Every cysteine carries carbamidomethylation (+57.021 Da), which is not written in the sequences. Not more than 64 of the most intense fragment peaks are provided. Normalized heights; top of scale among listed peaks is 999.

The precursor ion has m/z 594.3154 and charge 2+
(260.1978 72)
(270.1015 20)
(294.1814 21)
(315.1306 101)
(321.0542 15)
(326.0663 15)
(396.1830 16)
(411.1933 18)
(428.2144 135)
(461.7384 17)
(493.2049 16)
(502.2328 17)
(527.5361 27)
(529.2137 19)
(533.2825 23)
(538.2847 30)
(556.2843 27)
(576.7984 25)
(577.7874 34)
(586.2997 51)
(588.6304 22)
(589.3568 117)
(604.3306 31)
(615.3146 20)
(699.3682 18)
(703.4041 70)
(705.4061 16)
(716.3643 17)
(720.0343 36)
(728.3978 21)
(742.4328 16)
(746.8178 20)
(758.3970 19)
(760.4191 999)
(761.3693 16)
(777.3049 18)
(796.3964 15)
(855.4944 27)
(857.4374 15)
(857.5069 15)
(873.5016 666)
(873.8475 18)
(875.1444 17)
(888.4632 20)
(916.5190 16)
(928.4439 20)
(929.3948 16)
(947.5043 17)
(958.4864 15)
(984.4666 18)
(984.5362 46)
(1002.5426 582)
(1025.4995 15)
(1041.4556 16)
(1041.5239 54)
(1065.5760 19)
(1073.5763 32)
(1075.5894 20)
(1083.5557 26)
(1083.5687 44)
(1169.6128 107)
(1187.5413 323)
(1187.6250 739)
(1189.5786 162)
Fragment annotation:
* 260.1978 = y2
* 315.1306 = b3
* 411.1933 = b4-17
* 428.2144 = b4
* 589.3568 = y4
* 703.4041 = y5
* 760.4191 = y6
* 796.3964 = b7-17
* 855.4944 = y7-18
* 873.5016 = y7
* 928.4439 = b8
* 984.5362 = y8-18
* 1002.5426 = y8
* 1041.5239 = b9
* 1073.5763 = y9
* 1187.6250 = parent
Match: NAEIGNK(hib)DIK
Estimated confidence: probable, 90%
PTMs: hydroxyisobutyrylation on K7
Calculated monoisotopic mass: 1186.6194 Da
Precursor error: -2.6 ppm
Bond coverage: 8 of 9
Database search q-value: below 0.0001
Source protein: Dolichyl-diphosphooligosaccharide--protein glycosyltransferase subunit STT3B (Stt3b, Q3TDQ1)
Residues: 740-749

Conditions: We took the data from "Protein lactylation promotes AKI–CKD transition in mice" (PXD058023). The sample derives from Mus musculus. Recorded for this sample: material: kidney. Digested with trypsin. The instrument in this experiment was timsTOF Pro. Processing: isotope clusters collapsed and converted to charge 1; other peaks left as measured.